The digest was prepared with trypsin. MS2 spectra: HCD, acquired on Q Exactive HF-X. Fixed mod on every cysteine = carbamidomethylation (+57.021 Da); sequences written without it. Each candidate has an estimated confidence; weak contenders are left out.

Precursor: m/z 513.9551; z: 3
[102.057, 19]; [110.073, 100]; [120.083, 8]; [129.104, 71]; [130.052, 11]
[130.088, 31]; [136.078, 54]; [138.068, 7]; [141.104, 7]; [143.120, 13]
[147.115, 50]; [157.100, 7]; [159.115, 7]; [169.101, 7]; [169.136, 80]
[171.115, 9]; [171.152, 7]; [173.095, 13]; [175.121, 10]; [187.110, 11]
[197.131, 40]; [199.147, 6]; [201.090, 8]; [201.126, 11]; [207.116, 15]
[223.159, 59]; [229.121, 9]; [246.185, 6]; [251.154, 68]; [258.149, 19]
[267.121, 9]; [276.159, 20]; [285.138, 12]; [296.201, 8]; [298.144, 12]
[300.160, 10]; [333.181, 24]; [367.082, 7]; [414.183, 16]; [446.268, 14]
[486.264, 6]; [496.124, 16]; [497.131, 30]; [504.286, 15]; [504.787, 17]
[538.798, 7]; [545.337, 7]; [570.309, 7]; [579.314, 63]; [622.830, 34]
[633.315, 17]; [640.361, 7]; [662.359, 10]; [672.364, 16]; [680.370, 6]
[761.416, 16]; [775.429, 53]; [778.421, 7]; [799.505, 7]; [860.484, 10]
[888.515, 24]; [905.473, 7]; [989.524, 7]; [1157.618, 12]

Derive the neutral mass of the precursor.
1538.843 Da; that is (m/z − 1.00728) times 3.

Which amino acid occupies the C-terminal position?
K, lysine.

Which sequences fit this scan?
PVVSPAEVKVEEEK (0.99)

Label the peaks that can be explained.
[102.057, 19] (Imm-E); [110.073, 100] (?); [120.083, 8] (?); [129.104, 71] (y1-H2O); [130.052, 11] (?)
[130.088, 31] (y1-NH3); [136.078, 54] (?); [138.068, 7] (?); [141.104, 7] (?); [143.120, 13] (?)
[147.115, 50] (y1); [157.100, 7] (?); [159.115, 7] (?); [169.101, 7] (?); [169.136, 80] (a2)
[171.115, 9] (?); [171.152, 7] (?); [173.095, 13] (?); [175.121, 10] (?); [187.110, 11] (?)
[197.131, 40] (b2); [199.147, 6] (?); [201.090, 8] (?); [201.126, 11] (?); [207.116, 15] (?)
[223.159, 59] (?); [229.121, 9] (?); [246.185, 6] (?); [251.154, 68] (?); [258.149, 19] (y2-H2O)
[267.121, 9] (?); [276.159, 20] (y2); [285.138, 12] (?); [296.201, 8] (b3); [298.144, 12] (internal PAE)
[300.160, 10] (internal AEV); [333.181, 24] (?); [367.082, 7] (?); [414.183, 16] (?); [446.268, 14] (?)
[486.264, 6] (y8-H2O(2+)); [496.124, 16] (?); [497.131, 30] (?); [504.286, 15] (?); [504.787, 17] (?)
[538.798, 7] (?); [545.337, 7] (?); [570.309, 7] (y10-H2O(2+)); [579.314, 63] (y10(2+)); [622.830, 34] (y11(2+))
[633.315, 17] (y5); [640.361, 7] (?); [662.359, 10] (b7-H2O); [672.364, 16] (y12(2+)); [680.370, 6] (b7)
[761.416, 16] (y6); [775.429, 53] (?); [778.421, 7] (?); [799.505, 7] (?); [860.484, 10] (y7)
[888.515, 24] (?); [905.473, 7] (?); [989.524, 7] (y8); [1157.618, 12] (y10)

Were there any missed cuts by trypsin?
1 (after K9).

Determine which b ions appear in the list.
b2, b3 and b7.

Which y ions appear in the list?
y1, y2, y5, y6, y7, y8, y10, y11 and y12.